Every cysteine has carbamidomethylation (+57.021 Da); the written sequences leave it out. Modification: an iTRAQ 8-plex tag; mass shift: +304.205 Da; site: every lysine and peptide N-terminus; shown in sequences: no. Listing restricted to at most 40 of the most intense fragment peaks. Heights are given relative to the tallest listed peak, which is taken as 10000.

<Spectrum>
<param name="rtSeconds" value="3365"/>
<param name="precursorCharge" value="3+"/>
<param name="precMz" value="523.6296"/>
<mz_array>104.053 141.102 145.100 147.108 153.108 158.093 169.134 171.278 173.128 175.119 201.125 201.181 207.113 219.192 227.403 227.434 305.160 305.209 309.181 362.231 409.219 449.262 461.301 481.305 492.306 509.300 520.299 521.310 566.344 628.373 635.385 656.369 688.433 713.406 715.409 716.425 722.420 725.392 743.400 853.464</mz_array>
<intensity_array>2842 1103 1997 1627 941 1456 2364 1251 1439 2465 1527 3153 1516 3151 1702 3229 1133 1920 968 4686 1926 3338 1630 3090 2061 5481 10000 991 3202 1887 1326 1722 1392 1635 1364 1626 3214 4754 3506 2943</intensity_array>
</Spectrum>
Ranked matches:
#1 SGAPVMSLLSFR: secure
Molecular formula: C63[13C]7H117N18[15N]O19S; Bonds covered: 7 of 11; From protein: Proteasomal ATPase-associated factor 1 (PAAF1, A0A452DMI2); Residues: 321-332; Taxon: Capra hircus; Measured neutral mass: 1567.867 Da
Assignments: 175.119 y1 | 409.219 y3 | 635.385 y5 | 722.420 y6 | 853.464 y7 | 449.262 b2 | 520.299 b3 | 716.425 b5 | 158.093 y1-17 | 305.160 y2-17 | 492.306 a3 | 688.433 a5 | 104.053 imm. M

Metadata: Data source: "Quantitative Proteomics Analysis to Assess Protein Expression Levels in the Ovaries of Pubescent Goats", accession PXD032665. Sample source (organism): Capra hircus. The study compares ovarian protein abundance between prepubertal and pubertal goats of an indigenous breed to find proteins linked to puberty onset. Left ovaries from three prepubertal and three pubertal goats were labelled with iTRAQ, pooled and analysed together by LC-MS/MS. Conditions of this sample: strain: Anhui white goat; material: ovary; itraq mix: prepubertal and pubertal ovaries. Protease used: trypsin. Measured on Q Exactive HF.